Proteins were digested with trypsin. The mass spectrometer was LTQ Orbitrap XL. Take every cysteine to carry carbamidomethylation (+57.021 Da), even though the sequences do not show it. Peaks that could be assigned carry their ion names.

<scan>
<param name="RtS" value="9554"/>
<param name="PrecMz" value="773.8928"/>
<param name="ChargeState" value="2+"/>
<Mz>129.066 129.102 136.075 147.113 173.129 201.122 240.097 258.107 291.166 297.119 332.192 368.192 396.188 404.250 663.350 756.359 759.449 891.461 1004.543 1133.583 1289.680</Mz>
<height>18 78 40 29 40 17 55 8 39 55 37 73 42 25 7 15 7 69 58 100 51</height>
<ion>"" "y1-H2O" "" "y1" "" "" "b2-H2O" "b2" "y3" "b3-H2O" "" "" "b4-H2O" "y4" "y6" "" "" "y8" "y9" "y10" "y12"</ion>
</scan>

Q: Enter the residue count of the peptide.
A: A total of 14 residues.

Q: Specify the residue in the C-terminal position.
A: K (lysine).

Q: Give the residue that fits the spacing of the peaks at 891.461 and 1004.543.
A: The separation is 113.082, consistent with leucine or isoleucine (L/I) at residue mass 113.084.

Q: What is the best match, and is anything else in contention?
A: EQGVEIDLCVIGSK
How sure: very high, 99%